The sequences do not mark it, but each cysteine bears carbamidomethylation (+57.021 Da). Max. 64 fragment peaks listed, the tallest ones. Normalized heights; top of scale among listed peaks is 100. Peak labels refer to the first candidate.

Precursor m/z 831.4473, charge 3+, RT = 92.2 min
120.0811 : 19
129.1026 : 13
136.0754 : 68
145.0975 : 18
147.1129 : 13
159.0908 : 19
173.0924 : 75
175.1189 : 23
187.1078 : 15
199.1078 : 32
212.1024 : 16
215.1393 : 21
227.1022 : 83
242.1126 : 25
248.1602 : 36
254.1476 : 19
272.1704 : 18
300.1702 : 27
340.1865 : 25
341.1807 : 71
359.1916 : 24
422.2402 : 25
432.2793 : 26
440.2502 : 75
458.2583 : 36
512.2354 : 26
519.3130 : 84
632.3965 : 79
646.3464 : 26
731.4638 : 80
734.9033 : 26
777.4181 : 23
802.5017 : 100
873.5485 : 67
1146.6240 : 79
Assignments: y1 +K = 147.1129; y2 +T = 248.1602; y4 +AI = 432.2793; y5 +S = 519.3130; y6 +L = 632.3965; y7 +V = 731.4638; y8 +A = 802.5017; y9 +A = 873.5485; y12 +GDT = 1146.6240; b2 +TA = 173.0924; b4 +SV = 359.1916; b5 +V = 458.2583; y1-H2O = 129.1026; y15-NH3^2 = 734.9033; b3-H2O = 242.1126; b4-H2O = 341.1807; b5-H2O = 440.2502; a2 = 145.0975; int. SV = 187.1078; int. PE-CO = 199.1078; int. IT = 215.1393; int. PE = 227.1022; int. IW-CO = 272.1704; int. IW = 300.1702; int. PEL = 340.1865; int. PELGD = 512.2354; Imm-Y = 136.0754; Imm-W = 159.0908
Peptide matches:
* TASVVIWYSPELGDTAAVLSAITK, secure, 99%
Modified residues: none
Formula: C114H182N26O36
Precursor error: -0.4 ppm
Explained intensity: 89%
Bonds covered: 12 of 23
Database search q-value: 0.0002
Protein match: Probable copper-exporting P-type ATPase V (ctpV, P9WPS3)
Location: 37-60
Species: Mycobacterium tuberculosis
Precursor neutral mass: 2491.320 Da

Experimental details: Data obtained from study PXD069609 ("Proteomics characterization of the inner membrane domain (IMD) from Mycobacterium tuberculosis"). organism=Mycobacterium tuberculosis TBR27. Conditions of this sample: material: inner membrane domain fraction; medium: Middlebrook 7H9 with OADC. The digesting enzyme was trypsin. Which instrument? Q Exactive.